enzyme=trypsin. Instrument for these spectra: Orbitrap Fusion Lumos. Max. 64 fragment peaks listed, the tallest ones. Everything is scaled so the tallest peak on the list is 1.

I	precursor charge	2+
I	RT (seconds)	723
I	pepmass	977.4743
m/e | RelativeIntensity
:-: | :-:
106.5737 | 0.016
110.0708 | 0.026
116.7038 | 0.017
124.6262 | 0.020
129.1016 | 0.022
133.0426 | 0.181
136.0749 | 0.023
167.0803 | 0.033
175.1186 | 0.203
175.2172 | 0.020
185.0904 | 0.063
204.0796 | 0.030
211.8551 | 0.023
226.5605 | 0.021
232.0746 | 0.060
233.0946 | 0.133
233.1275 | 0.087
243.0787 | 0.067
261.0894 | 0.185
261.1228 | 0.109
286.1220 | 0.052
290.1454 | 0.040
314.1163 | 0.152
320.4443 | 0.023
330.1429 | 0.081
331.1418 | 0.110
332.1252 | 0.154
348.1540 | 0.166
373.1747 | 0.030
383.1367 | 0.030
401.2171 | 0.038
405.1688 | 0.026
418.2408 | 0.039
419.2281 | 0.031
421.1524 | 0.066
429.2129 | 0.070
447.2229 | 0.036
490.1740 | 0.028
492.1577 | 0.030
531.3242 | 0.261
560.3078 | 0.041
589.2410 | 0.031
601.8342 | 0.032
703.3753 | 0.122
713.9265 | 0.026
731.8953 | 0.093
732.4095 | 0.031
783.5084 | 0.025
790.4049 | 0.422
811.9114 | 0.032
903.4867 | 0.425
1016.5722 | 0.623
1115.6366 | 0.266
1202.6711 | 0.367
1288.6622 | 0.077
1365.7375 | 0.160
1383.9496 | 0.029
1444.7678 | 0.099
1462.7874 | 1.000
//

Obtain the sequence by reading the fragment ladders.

Taking the precursor at m/z 977.4743 with its charge of 2+, we get a neutral mass of 1952.934 Da.

y series, C-terminal residue first, counted from water plus a proton (19.018):
y1 175.1186: +156.1008 = R
y2 290.1454: +115.0268 = D
y3 418.2408: +128.0954 = K
y4 531.3242: +113.0834 = L/I
y6 703.3753: +172.0511 = a gap, perhaps D + G
y7 790.4049: +87.0296 = S
y8 903.4867: +113.0818 = L/I
y9 1016.5722: +113.0855 = L/I
y10 1115.6366: +99.0644 = V
y11 1202.6711: +87.0345 = S
y12 1365.7375: +163.0664 = Y
y13 1462.7874: +97.0499 = P
The gap from the last y ion to the whole peptide (MH+) is 491.15, which corresponds to a stretch of undetermined residues

b series, read from the N-terminus, starting from a proton (1.007):
b2 261.0894: +260.0821 = a gap, perhaps E + M
b3 332.1252: +71.0358 = A
b4 492.1577: +160.0325 = C(+57.02)

These steps get as far as [260.0821 Da]AC[+57.0215]PYSVLLS[172.0511 Da]LKDR, leaving the gaps open. Mass does not tell L from I, so L stands for either.

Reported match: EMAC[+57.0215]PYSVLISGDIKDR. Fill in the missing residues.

EM accounts for the 260.0821 gap (calc. 260.083).
GD accounts for the 172.0511 gap (calc. 172.048).
The whole peptide comes to 1952.934 Da, against 1952.934 measured.

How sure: 99%
Matched peaks: {"1462.7874": "y13", "1016.5722": "y9", "903.4867": "y8", "790.4049": "y7", "1202.6711": "y11", "1115.6366": "y10", "531.3242": "y4", "175.1186": "y1", "261.0894": "b2", "133.0426": "imm(C(cam))", "348.1540": "internal-PYS", "1365.7375": "y12", "332.1252": "b3", "314.1163": "b3-H2O", "233.0946": "a2", "703.3753": "y6", "261.1228": "internal-PY", "1444.7678": "y13-H2O", "731.8953": "y13++", "233.1275": "internal-PY-CO", "330.1429": "internal-PYS-H2O", "243.0787": "b2-H2O", "421.1524": "internal-C[+57.0215]PY", "232.0746": "internal-AC[+57.0215]", "560.3078": "internal-PYSVL", "290.1454": "y2", "418.2408": "y3", "401.2171": "y3-NH3", "447.2229": "internal-PYSV", "601.8342": "y11++", "811.9114": "y14++", "492.1577": "b4", "204.0796": "internal-AC[+57.0215]-CO", "136.0749": "imm(Y)"}